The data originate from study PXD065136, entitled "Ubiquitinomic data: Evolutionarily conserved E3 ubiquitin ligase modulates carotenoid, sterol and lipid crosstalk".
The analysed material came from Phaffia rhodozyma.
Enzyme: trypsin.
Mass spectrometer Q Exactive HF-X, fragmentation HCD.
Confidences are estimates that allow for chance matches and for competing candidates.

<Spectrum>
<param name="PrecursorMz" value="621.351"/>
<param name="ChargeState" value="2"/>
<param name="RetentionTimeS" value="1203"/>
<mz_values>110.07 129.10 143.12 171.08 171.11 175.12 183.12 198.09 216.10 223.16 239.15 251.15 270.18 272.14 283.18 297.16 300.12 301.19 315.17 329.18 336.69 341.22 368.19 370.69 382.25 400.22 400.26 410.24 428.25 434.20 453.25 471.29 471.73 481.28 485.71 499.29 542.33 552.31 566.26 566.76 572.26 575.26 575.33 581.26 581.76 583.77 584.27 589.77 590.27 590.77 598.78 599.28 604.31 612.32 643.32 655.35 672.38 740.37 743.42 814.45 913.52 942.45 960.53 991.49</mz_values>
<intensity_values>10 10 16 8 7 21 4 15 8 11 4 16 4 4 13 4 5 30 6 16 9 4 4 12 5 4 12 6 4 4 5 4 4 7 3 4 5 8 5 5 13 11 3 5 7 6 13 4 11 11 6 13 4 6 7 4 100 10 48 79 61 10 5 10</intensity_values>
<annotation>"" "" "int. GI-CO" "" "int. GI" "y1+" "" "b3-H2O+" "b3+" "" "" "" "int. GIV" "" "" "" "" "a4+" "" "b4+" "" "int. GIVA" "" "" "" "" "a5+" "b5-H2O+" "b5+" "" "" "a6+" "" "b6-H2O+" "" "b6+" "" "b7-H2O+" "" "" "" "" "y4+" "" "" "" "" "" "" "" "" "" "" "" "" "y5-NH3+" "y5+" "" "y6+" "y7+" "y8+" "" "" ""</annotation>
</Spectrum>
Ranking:
1. GTGIVAAPASK(+114.04)R, 0.99
Calculated monoisotopic mass: 1240.6888 Da; Share of listed intensity explained: 60%; Backbone bonds with an ion: 7 of 11; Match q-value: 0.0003; Source protein: Small ribosomal subunit protein uS5 (rps2, Q9C1U8); Protein's organism: Phaffia rhodozyma; Precursor neutral mass: 1240.687 Da; Order taken from the database: G1-G3, A9-K11